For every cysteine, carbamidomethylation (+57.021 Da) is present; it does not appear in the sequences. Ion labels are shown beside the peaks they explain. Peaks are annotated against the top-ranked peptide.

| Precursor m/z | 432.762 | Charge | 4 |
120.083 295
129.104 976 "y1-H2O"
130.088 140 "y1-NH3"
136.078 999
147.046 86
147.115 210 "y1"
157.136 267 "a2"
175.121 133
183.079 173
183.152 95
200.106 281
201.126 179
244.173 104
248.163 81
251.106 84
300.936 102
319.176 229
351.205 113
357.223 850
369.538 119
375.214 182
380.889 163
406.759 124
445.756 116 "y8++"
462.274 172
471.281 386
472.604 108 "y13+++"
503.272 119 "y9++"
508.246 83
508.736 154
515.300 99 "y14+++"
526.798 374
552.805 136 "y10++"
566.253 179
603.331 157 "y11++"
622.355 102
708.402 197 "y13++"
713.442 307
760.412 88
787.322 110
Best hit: ALKPLTVDKGKEDSVK, 90%
Calculated mass: 1726.9829 Da
Intensity explained: 28%
Bond coverage: 7 of 15
Organism: Carnobacterium maltaromaticum

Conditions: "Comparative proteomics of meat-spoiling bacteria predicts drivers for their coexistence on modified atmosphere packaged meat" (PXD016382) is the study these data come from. Sample details: material: bacterial cells; medium: meat simulation medium; time: exponential growth phase. Proteins were cut into peptides with trypsin. The instrument in this experiment was Q Exactive HF-X; ions were fragmented by HCD.